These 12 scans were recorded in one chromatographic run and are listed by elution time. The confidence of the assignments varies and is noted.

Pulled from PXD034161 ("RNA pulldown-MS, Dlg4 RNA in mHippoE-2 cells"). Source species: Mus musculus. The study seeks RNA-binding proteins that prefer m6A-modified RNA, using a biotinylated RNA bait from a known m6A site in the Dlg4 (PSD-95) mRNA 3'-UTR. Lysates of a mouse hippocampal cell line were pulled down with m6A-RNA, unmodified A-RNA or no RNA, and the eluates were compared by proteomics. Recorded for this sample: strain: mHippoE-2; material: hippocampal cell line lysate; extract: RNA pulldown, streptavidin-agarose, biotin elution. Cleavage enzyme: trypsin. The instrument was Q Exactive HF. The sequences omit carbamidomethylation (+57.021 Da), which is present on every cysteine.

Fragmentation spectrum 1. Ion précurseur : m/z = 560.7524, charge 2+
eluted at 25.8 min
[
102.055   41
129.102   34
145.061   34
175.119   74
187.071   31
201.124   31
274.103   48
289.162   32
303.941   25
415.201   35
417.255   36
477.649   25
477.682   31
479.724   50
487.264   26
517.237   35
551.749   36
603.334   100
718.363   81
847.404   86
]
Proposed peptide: SGEEDWKNR
Confidence in the match: 0.99
Other candidates: none in contention
Modifications: none
Share of listed intensity explained: 81%
Annotated peaks:
m/z 175.119: y1+ +R
m/z 289.162: y2+ +N
m/z 417.255: y3+ +K
m/z 603.334: y4+ +W
m/z 718.363: y5+ +D
m/z 847.404: y6+ +E
m/z 517.237: y8++ +GE
m/z 145.061: b2+ +SG
m/z 274.103: b3+ +E
m/z 415.201: y6-H2O++
m/z 479.724: y7-H2O++
m/z 551.749: parent-H2O++
m/z 187.071: int(GE)
m/z 102.055: imm E

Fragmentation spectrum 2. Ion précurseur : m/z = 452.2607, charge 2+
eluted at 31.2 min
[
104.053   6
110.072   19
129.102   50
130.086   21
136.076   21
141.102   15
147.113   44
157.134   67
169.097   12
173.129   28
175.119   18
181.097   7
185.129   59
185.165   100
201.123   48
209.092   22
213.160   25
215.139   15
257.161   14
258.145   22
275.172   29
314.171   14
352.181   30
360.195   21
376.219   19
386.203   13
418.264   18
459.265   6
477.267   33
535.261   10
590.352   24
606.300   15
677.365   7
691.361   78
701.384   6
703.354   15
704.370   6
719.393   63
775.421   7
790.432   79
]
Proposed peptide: IAEITTQK
Confidence in the match: 0.99
Other candidates: none in contention
Modifications: none
Share of listed intensity explained: 50%
Annotated peaks:
m/z 147.113: y1+ +K
m/z 275.172: y2+ +Q
m/z 376.219: y3+ +T
m/z 477.267: y4+ +T
m/z 590.352: y5+ +I
m/z 719.393: y6+ +E
m/z 790.432: y7+ +A
m/z 185.129: b2+ +IA
m/z 314.171: b3+ +E
m/z 129.102: y1-H2O+
m/z 130.086: y1-NH3+
m/z 257.161: y2-H2O+
m/z 258.145: y2-NH3+
m/z 701.384: y6-H2O+
m/z 157.134: a2+
m/z 215.139: int(IT)

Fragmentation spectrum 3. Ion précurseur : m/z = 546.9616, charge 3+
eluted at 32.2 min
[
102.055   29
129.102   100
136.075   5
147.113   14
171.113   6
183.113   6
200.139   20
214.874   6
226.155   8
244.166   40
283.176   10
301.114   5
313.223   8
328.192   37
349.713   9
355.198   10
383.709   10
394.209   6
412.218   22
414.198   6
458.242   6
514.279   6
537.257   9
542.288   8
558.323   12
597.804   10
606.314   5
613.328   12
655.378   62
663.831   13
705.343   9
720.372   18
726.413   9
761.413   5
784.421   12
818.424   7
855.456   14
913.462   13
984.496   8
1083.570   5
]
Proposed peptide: AKIDQGLEEPGKEPK
Confidence in the match: 0.99
Other candidates: none in contention
Modifications: none
Share of listed intensity explained: 89%
Annotated peaks:
m/z 147.113: y1+ +K
m/z 244.166: y2+ +P
m/z 558.323: y5+ +GKE
m/z 655.378: y6+ +P
m/z 328.192: y6++
m/z 784.421: y7+ +E
m/z 913.462: y8+ +E
m/z 1083.570: y10+ +GL
m/z 542.288: y10++
m/z 606.314: y11++ +Q
m/z 663.831: y12++ +D
m/z 720.372: y13++ +I
m/z 200.139: b2+ +AK
m/z 313.223: b3+ +I
m/z 613.328: b6+ +DQG
m/z 726.413: b7+ +L
m/z 855.456: b8+ +E
m/z 984.496: b9+ +E
m/z 129.102: y1-H2O+
m/z 226.155: y2-H2O+
m/z 355.198: y3-H2O+
m/z 383.709: y7-H2O++
m/z 597.804: y11-NH3++
m/z 183.113: b2-NH3+
m/z 171.113: int(GL)
m/z 283.176: int(PGK)
m/z 301.114: int(DQG)
m/z 412.218: int(EPGK)
m/z 414.198: int(IDQG)
m/z 102.055: imm E

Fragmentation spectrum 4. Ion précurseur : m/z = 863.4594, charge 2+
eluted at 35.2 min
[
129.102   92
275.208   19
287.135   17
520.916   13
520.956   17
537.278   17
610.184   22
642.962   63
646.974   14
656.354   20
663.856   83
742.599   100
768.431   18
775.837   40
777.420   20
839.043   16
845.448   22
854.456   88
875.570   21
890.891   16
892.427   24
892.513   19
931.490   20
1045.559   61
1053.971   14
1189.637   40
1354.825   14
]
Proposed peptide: ATGGLHTQEVEQSLKK
Confidence in the match: 0.90
Other candidates: none in contention
Modifications: none
Share of listed intensity explained: 41%
Annotated peaks:
m/z 275.208: y2+ +KK
m/z 1189.637: y10+
m/z 663.856: y11++ +H
m/z 777.420: y14++ +GGL
m/z 287.135: b4+
m/z 537.278: b6+ +LH
m/z 129.102: y1-H2O+
m/z 854.456: parent-H2O++

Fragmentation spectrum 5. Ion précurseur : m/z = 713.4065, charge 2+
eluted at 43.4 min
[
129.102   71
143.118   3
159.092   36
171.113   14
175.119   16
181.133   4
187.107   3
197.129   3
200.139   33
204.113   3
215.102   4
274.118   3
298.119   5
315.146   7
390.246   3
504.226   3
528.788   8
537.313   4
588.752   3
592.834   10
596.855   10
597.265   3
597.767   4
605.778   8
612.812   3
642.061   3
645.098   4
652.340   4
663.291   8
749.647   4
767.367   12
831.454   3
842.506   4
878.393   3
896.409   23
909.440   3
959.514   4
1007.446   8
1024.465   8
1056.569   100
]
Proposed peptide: GLAKPGASEVVLER
Confidence in the match: 0.90
Other candidates: none in contention
Modifications: none
Share of listed intensity explained: 35%
Annotated peaks:
m/z 175.119: y1+ +R
m/z 831.454: y7+
m/z 959.514: y9+ +GA
m/z 1056.569: y10+ +P
m/z 528.788: y10++
m/z 592.834: y11++ +K
m/z 171.113: b2+ +GL
m/z 143.118: a2+

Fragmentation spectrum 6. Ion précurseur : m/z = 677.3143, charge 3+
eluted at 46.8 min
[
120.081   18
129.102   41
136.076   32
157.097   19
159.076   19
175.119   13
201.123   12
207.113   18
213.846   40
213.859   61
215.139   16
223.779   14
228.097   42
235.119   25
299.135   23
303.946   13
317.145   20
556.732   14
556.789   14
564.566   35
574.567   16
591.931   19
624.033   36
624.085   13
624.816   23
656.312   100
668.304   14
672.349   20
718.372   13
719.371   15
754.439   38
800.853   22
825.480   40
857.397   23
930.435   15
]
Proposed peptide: ASSAISSDPHFEEPGPM(ox)VR
Confidence in the match: 0.90
Other candidates: none in contention
Modifications: oxidation on M17
Share of listed intensity explained: 35%
Annotated peaks:
m/z 175.119: y1+ +R
m/z 672.349: y6+
m/z 930.435: y8+ +EE
m/z 656.312: y11++ +PHF
m/z 800.853: y14++ +SSD
m/z 857.397: y15++ +I
m/z 159.076: b2+ +AS
m/z 317.145: b4+ +SA
m/z 228.097: b3-H2O+
m/z 299.135: b4-H2O+
m/z 120.081: imm F

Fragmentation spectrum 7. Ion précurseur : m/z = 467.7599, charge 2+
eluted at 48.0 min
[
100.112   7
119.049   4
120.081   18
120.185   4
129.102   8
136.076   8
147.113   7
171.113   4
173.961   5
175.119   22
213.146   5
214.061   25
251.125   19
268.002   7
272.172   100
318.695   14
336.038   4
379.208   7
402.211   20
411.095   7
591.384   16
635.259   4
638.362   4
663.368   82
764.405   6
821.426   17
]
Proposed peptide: LGTGGGLGFR
Confidence in the match: 0.99
Other candidates: none in contention
Modifications: none
Share of listed intensity explained: 22%
Annotated peaks:
m/z 175.119: y1+ +R
m/z 379.208: y3+ +GF
m/z 764.405: y8+
m/z 821.426: y9+ +G
m/z 171.113: b2+ +LG
m/z 402.211: y9-H2O++
m/z 120.081: imm F

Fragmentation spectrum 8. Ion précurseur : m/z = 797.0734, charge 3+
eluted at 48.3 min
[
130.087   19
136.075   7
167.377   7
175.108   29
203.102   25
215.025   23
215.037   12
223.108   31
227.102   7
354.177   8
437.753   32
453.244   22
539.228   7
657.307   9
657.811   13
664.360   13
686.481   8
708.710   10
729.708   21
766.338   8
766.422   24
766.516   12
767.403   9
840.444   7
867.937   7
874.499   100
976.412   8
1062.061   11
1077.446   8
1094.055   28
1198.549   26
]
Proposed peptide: TTPGAQVSNLGM(ox)ENVPLSSTNKK
Confidence in the match: 0.60
Other candidates: none in contention
Annotated peaks:
m/z 664.360: y6+
m/z 874.499: y8+ +PL
m/z 437.753: y8++
m/z 767.403: y14++
m/z 867.937: y16++ +SN
m/z 1094.055: y21++
m/z 729.708: y21+++
m/z 203.102: b2+ +TT
m/z 130.087: y1-NH3+
m/z 1062.061: y21-CH4SO++
m/z 175.108: a2+
m/z 354.177: int(PGAQ)
m/z 453.244: int(PGAQV)

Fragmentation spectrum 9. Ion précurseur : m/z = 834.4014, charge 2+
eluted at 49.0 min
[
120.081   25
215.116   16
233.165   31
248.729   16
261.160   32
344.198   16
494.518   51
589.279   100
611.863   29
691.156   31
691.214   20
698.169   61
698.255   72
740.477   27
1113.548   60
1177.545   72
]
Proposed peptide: FITEPEGATEM(ox)GTLR
Confidence in the match: 0.60
Other candidates: none in contention
Annotated peaks:
m/z 1177.545: y11+
m/z 589.279: y11++
m/z 261.160: b2+ +FI
m/z 1113.548: y11-CH4SO+
m/z 344.198: b3-H2O+
m/z 233.165: a2+
m/z 120.081: imm F

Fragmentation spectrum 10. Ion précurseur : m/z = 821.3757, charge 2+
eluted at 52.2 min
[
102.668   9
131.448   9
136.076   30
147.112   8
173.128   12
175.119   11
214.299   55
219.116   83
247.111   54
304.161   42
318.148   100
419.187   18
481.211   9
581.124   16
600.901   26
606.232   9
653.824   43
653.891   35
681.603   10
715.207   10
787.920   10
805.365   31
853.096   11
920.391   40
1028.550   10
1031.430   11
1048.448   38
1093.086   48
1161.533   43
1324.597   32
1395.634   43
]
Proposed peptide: M(ox)VAYLQDSALDDER
Confidence in the match: 0.99
Other candidates: none in contention
Modifications: oxidation on M1
Share of listed intensity explained: 65%
Annotated peaks:
m/z 175.119: y1+ +R
m/z 304.161: y2+ +E
m/z 419.187: y3+ +D
m/z 805.365: y7+
m/z 920.391: y8+ +D
m/z 1048.448: y9+ +Q
m/z 1161.533: y10+ +L
m/z 1324.597: y11+ +Y
m/z 1395.634: y12+ +A
m/z 247.111: b2+ +M(ox)V
m/z 318.148: b3+ +A
m/z 481.211: b4+ +Y
m/z 1031.430: y9-NH3+
m/z 219.116: a2+
m/z 136.076: imm Y

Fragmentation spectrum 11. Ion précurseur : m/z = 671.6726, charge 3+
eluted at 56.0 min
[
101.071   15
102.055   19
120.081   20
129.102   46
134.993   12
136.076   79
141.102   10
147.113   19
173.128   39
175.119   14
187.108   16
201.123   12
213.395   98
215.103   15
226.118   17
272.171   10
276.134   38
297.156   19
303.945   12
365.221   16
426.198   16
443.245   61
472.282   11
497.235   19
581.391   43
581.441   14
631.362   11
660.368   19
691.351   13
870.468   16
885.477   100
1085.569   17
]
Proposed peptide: DVFQAAPAQEAPQTSSLPR
Confidence in the match: 0.90
Other candidates: none in contention
Modifications: none
Share of listed intensity explained: 44%
Annotated peaks:
m/z 175.119: y1+ +R
m/z 272.171: y2+ +P
m/z 472.282: y4+ +SL
m/z 660.368: y6+ +TS
m/z 885.477: y8+ +PQ
m/z 443.245: y8++
m/z 1085.569: y10+ +EA
m/z 691.351: y13++ +PAQ
m/z 215.103: b2+ +DV
m/z 187.108: a2+
m/z 297.156: int(PAQ)
m/z 426.198: int(PAQE)
m/z 497.235: int(PAQEA)
m/z 101.071: imm Q
m/z 102.055: imm E
m/z 120.081: imm F

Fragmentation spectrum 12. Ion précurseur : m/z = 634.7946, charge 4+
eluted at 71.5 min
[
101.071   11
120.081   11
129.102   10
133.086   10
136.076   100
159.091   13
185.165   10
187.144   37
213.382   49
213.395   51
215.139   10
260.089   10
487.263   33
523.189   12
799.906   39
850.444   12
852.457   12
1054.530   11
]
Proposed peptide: YDSDGVWDPEKWHASLYPASGR
Confidence in the match: 0.60
Other candidates: none in contention
Annotated peaks:
m/z 487.263: y5+
m/z 850.444: y8+ +SLY
m/z 799.906: y14++
m/z 260.089: int(SDG)
m/z 136.076: imm Y
m/z 159.091: imm W